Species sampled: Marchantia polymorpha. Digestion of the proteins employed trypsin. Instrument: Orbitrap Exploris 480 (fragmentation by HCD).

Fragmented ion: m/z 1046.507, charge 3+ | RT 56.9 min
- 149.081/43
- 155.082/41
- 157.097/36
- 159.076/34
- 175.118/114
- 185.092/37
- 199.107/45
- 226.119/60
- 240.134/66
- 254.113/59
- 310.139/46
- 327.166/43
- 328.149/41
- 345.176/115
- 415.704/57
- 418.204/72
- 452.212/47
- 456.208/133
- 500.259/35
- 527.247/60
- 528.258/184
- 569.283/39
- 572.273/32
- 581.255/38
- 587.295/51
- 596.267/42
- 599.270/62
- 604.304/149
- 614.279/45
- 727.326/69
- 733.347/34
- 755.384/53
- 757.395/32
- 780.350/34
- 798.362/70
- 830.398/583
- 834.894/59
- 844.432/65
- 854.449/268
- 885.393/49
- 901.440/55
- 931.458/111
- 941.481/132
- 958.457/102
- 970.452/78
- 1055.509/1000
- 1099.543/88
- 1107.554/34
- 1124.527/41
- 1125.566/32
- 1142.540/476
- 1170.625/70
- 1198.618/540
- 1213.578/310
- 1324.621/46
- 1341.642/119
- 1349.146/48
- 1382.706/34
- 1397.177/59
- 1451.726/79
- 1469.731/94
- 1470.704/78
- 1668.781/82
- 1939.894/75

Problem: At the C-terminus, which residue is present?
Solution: Arginine, R.

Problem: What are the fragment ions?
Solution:
175.118: y1
418.204: y3
604.304: y5
733.347: y6
830.398: y7
415.704: y7(2+)
901.440: y8
958.457: y9
1055.509: y10
528.258: y10(2+)
1142.540: y11
1213.578: y12
1341.642: y13
1668.781: y16
834.894: y16(2+)
1939.894: y19
970.452: y19(2+)
1397.177: y28(2+)
159.076: b2
345.176: b4
844.432: b9
931.458: b10
1099.543: b12
1198.618: b13
1382.706: b15
1469.731: b16
1124.527: y11-H2O
1324.621: y13-NH3
727.326: y14-NH3(2+)
240.134: b3-H2O
327.166: b4-H2O
1451.726: b16-H2O
1170.625: a13
155.082: int. PG
157.097: int. SP-CO
185.092: int. SP
199.107: int. PT
226.119: int. PGA
310.139: int. PTE-H2O
328.149: int. PTE
452.212: int. PGAPE
456.208: int. PTEQ
500.259: int. PPPAH
527.247: int. PTEQA
587.295: int. PPPAHS
599.270: int. PSSPTE
614.279: int. PTEQAS

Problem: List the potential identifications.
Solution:
1. ASVSPPPAHSPAVPSSPTEQASPGAPESVQDR (confidence 99%)

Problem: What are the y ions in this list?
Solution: y1, y3, y5, y6, y7, y8, y9, y10, y11, y12, y13, y16, y19 and y28.

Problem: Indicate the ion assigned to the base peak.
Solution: m/z 1055.509 is labelled y10, which refers to the last 10 residues (PGAPESVQDR), charge 1+.

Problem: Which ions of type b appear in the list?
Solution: b2, b4, b9, b10, b12, b13, b15 and b16.

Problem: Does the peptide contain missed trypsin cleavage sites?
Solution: No site was missed.